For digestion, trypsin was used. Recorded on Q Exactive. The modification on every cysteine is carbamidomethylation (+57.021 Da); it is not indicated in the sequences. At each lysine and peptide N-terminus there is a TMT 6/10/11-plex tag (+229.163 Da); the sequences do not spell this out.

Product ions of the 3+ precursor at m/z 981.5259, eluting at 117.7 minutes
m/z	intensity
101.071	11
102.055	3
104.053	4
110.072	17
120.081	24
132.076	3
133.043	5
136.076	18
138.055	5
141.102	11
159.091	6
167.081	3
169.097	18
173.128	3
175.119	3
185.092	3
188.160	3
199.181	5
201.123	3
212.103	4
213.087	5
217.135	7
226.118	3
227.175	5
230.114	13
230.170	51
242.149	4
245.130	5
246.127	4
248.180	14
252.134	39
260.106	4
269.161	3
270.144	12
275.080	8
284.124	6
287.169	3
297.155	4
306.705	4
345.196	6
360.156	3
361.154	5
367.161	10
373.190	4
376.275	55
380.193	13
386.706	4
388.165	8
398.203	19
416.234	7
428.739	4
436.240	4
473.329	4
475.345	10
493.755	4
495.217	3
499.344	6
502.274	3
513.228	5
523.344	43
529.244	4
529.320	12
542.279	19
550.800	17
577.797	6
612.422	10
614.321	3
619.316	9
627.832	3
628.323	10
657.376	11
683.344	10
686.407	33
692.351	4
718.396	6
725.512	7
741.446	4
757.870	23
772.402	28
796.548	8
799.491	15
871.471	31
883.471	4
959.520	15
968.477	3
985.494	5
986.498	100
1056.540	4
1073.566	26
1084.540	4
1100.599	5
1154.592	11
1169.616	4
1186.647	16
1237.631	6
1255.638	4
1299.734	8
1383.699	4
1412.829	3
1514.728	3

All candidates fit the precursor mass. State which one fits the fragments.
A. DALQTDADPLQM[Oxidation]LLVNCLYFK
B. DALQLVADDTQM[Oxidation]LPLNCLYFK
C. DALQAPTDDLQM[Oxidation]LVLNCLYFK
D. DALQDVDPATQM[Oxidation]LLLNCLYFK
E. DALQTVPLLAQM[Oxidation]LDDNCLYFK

Result: D, DALQDVDPATQM[Oxidation]LLLNCLYFK.

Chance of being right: 90%
Ions assigned: 376.275 y1, 523.344 y2, 686.407 y3, 799.491 y4, 959.520 y5, 1073.566 y6, 1186.647 y7, 1299.734 y8, 345.196 b1, 416.234 b2, 529.320 b3, 657.376 b4, 772.402 b5, 871.471 b6, 986.498 b7, 1154.592 b9, 1255.638 b10, 1383.699 b11, 1056.540 y6-NH3, 1169.616 y7-NH3, 1237.631 b10-H2O, 141.102 PA-CO internal, 169.097 PA internal, 185.092 DP-CO internal, 199.181 LL-CO internal, 212.103 TQ-H2O internal, 213.087 DP internal, 227.175 LL internal, 230.114 TQ internal, 242.149 LQ internal, 252.134 PAT-H2O internal, 270.144 PAT internal, 275.080 NC internal, 284.124 DPA internal, 388.165 LNC internal, 398.203 PATQ internal, 101.071 imm. Q, 104.053 imm. M, 120.081 imm. F, 133.043 imm. C(cam), 136.076 imm. Y, 230.170 intact tag